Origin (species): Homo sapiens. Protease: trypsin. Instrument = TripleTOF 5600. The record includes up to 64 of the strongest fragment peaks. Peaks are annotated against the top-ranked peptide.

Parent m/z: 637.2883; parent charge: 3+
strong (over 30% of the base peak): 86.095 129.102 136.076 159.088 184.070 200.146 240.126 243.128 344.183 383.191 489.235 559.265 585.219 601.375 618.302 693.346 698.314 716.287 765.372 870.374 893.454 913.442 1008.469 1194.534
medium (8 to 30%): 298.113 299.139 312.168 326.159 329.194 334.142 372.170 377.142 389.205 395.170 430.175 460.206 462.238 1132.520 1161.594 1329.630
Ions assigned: y5 618.302; y6 765.372; y6^2 383.191; y8 1008.469; y9 1194.534; y1-H2O 129.102; b2-H2O 298.113; b5-H2O 585.219; b6-H2O 698.314; int(FDN) 377.142; immonium L/I 86.095; immonium W 159.088
Rank 1: (ac)-SWGTELWDQFDNLEK
Confidence: 90%
Mods: acetylation on the N-terminus; Chemical formula: C87H120N20O29; Mass error: -5.2 ppm; Bonds covered: 4 of 14; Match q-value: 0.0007; Precursor neutral mass: 1908.843 Da